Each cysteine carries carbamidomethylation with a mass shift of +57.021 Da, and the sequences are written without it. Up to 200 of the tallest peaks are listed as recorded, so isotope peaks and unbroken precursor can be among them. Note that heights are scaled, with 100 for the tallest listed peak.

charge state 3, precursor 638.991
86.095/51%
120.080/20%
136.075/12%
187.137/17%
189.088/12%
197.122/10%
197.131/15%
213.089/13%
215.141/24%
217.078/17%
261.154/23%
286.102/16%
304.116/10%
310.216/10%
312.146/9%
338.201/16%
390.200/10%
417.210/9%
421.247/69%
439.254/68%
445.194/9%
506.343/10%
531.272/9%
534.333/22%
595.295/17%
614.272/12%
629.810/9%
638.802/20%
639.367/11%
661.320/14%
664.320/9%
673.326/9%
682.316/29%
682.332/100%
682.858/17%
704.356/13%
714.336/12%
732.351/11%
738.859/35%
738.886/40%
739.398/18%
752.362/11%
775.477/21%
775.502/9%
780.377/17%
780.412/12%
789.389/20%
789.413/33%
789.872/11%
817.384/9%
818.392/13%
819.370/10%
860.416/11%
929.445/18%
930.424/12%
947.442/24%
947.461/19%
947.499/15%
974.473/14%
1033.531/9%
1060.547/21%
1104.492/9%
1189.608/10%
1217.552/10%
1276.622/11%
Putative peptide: [-17.0265]-QLLTLSSELSQARDENK (99%)
Bonds covered: 12 of 16 | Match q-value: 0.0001 | From protein: Ezrin (EZR, P15311) | Location: 530-546 | Protein's organism: Homo sapiens | Residues whose order the peaks leave open: Q1-L3, R13-D14, N16-K17
Annotated peaks: 682.332 (y12++); 421.247 (b4-H2O); 439.254 (b4); 86.095 (imm. L/I); 738.859 (y13++); 215.141 (internal-LT); 261.154 (y2); 534.333 (b5-H2O); 1060.547 (y9); 789.389 (y14++); 947.461 (y8); 929.445 (y8-H2O); 595.295 (y10++); 780.377 (y14-H2O++); 286.102 (internal-SSE-H2O); 338.201 (b3); 197.131 (a2); 661.320 (y5); 930.424 (y8-NH3); 732.351 (y6); 860.416 (y7); 1276.622 (y11); 390.200 (y3); 304.116 (internal-SSE); 310.216 (a3); 629.810 (y11-H2O++); 673.326 (y12-H2O++)

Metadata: Species: Homo sapiens. Conditions of this sample: material: induced pluripotent stem cells; strain: 32R1-P32. The protease used was trypsin. The mass spectrometer used for acquisition was TripleTOF 5600.